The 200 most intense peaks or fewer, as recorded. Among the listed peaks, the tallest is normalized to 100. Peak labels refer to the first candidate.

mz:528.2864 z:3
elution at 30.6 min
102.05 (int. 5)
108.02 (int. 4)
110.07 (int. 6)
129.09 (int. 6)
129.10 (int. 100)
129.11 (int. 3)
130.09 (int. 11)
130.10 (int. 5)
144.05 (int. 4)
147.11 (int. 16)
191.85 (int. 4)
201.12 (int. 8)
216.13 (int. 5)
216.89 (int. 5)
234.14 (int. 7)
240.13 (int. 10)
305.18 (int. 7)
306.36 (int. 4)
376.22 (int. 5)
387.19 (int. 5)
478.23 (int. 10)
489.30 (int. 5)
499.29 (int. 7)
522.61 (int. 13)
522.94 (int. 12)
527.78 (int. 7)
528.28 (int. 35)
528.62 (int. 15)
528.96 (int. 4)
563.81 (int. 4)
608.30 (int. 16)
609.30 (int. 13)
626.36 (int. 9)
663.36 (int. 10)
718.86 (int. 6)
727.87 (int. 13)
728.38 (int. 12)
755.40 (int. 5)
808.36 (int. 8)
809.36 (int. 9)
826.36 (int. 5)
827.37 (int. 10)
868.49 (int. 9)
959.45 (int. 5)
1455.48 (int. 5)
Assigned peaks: 147.11 (y1 +K); 234.14 (y2 +S); 305.18 (y3 +A); 376.22 (y4 +A); 489.30 (y5 +L); 626.36 (y6 +H); 755.40 (y7 +E); 868.49 (y8 +L); 663.36 (y12++); 727.87 (y13++ +E); 718.86 (b13++); 129.10 (y1-H2O); 130.09 (y1-NH3); 216.13 (y2-H2O); 240.13 (b2-H2O); 522.61 (prec-NH3+++); 528.28 (prec+++); 387.19 (int EEK); 102.05 (immonium E); 110.07 (immonium H); 130.10 (y1-H2O M+1); 522.94 (prec-NH3+++ M+1); 528.62 (prec+++ M+1); 528.96 (prec+++ M+2); 728.38 (y13++ M+1)
Best hit: KEAEEKLEHLAASK
Conf.: 0.99
Could also be: none
PTMs: none | Formula: C68H115N19O24 | Calculated monoisotopic mass: 1581.8362 Da | Mass error: +0.7 ppm | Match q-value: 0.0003 | Organism: Blautia producta

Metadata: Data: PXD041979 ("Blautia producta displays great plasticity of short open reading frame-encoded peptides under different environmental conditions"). Sample: Blautia producta ATCC 27340 = DSM 2950. Recorded for this sample: strain: DSM 2950; genome: CP039126; material: cells; time: exponential phase; medium: YCFA; extract: low-molecular-weight fraction, basic depletion (ACN/TEAB). Protein cleavage by trypsin. Precursors were fragmented using HCD.